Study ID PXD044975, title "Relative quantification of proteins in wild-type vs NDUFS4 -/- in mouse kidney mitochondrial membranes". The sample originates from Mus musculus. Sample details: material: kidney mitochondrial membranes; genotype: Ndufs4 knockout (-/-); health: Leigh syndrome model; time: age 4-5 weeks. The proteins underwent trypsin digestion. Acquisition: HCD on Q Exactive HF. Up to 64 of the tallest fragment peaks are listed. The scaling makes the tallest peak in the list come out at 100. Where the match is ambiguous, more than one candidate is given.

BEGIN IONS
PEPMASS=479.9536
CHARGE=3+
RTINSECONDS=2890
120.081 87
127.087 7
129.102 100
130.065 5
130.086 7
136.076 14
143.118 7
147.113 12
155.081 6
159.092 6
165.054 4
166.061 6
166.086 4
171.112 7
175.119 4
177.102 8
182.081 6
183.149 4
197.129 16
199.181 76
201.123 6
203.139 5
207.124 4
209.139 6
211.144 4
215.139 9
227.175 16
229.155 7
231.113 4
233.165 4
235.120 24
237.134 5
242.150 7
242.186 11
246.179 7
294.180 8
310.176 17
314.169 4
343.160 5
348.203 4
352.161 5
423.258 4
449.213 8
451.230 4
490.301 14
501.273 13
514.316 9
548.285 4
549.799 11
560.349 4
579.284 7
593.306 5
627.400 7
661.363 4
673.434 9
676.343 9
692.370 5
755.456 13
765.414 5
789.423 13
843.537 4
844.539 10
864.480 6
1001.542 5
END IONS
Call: LILPHVDVQLKY (confident)
PTMs: none | Elemental formula: C69H112N16O17 | Calculated monoisotopic mass: 1436.8391 Da | Share of listed intensity explained: 31% | Cleavages seen: 8 of 11 | Measured neutral mass: 1436.839 Da | Termini: one end was not made by the enzyme | Residues the ladder does not order: D7-Q9
Peak labels: [(182.081, "y1"), (310.176, "y2"), (423.258, "y3"), (765.414, "y6"), (864.480, "y7"), (1001.542, "y8"), (501.273, "y8++"), (549.799, "y9++"), (227.175, "b2"), (673.434, "b6"), (199.181, "a2"), (314.169, "internal-VDV"), (343.160, "internal-DVQ"), (348.203, "internal-LPH"), (352.161, "internal-HVD"), (449.213, "internal-PHVD"), (451.230, "internal-HVDV"), (548.285, "internal-PHVDV"), (676.343, "internal-PHVDVQ"), (136.076, "immonium Y")]